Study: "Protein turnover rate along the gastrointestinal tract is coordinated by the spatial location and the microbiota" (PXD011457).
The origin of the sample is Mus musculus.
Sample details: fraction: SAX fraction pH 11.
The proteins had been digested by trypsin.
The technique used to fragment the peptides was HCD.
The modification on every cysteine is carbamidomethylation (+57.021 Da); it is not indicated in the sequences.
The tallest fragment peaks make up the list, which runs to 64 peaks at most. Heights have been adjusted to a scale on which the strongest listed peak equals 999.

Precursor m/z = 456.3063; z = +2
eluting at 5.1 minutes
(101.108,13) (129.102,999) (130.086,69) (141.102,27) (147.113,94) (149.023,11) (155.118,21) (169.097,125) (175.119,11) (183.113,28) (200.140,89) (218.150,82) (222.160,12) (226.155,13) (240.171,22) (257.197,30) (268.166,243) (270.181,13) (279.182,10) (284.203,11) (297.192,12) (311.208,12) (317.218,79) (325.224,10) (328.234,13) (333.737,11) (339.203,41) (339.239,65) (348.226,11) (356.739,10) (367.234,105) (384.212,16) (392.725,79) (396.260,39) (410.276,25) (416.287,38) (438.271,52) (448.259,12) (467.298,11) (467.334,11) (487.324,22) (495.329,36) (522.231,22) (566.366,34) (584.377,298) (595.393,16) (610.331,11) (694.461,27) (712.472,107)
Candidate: AKKPAVVAK
Chance of being right: 99%
Chemical formula: C42H78N12O10
Intensity explained: 78%
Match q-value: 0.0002
Residues the ladder does not order: A1-K2
Ions assigned:
* 101.108 = imm. K
* 129.102 = y1-18
* 130.086 = y1-17
* 147.113 = y1
* 183.113 = b2-17
* 200.140 = b2
* 218.150 = y2
* 268.166 = internal PAV
* 270.181 = internal AVV
* 297.192 = internal KPA
* 311.208 = b3-17
* 317.218 = y3
* 328.234 = b3
* 348.226 = y7-17(2+)
* 356.739 = y7(2+)
* 367.234 = internal PAVV
* 396.260 = internal KPAV
* 416.287 = y4
* 438.271 = internal PAVVA
* 487.324 = y5
* 584.377 = y6
* 595.393 = b6
* 694.461 = b7
* 712.472 = y7